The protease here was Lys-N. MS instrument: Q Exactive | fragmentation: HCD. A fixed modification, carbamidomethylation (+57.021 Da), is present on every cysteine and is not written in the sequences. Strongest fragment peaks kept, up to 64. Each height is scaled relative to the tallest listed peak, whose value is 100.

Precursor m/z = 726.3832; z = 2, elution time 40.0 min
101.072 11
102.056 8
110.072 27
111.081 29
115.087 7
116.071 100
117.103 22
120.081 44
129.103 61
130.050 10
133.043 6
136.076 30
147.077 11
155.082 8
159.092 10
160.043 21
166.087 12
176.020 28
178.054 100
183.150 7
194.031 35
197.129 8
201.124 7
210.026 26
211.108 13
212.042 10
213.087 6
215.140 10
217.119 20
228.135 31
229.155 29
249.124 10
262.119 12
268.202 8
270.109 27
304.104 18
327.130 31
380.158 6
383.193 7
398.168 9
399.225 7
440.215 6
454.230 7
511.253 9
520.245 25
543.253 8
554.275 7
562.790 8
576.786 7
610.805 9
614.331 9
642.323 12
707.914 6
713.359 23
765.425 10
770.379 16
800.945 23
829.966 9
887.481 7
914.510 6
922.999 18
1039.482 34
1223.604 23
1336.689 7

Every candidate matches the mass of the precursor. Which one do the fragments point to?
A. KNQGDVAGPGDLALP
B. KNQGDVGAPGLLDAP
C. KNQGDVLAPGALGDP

A, KNQGDVAGPGDLALP. Matched b and y ions: 11 for A, 5 for B and 4 for C.

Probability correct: 0.99
Fragment matches: 116.071 [y1]; 1039.482 [b11]; 228.135 [int. VAG]; 327.130 [int. GPGD]; 229.155 [y2]; 270.109 [int. PGD]; 520.245 [b11 2+]; 1223.604 [b13]; 713.359 [b7]; 770.379 [b8]; 642.323 [b6]; 101.072 [Imm-Q]; 614.331 [a6]; 543.253 [b5]; 576.786 [b12 2+]; 1336.689 [b14]; 454.230 [int. PGDLA]; 383.193 [int. PGDL]